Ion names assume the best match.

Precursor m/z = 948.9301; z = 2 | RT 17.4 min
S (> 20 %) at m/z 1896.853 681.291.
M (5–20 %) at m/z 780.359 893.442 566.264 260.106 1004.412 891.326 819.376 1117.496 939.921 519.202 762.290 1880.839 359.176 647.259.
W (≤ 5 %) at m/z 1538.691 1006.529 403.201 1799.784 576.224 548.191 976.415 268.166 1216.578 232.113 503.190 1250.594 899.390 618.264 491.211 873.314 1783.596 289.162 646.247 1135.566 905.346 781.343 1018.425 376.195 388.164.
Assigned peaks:
p	1896.853
y5	681.291
y6	780.359
y7	893.442
y4	566.264
b2	260.106
b9	1004.412
b8	891.326
y14²⁺	819.376
b10	1117.496
p-H2O²⁺	939.921
b4	519.202
b7	762.290
b3	359.176
b6	647.259
y13	1538.691
y8	1006.529
y3	403.201
b5	576.224
a9	976.415
b11	1216.578
a2	232.113
y10	1250.594
y15²⁺	899.390
a4	491.211
b8-H2O	873.314
y2	289.162
y9	1135.566
int. VC[Carbamidomethyl]GA	388.164
Proposed peptide: VC[Carbamidomethyl]VC[Carbamidomethyl]GADEIIVDYNNR (99%)
Matched intensity: 92%; Bond coverage: 14 of 15; From protein: Pyruvate, phosphate dikinase (Amuc_1974, B2UNS1); Residues: 490-505

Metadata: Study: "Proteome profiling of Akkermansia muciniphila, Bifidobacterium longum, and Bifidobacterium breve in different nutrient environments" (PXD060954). Sample organism: Akkermansia muciniphila ATCC BAA-835. The sample: strain: ATCC BAA-835; treatment: monoculture; medium: BHI base medium; material: cell pellet; time: 24 h. Proteolysis was carried out with trypsin. The peptides were measured on timsTOF Pro.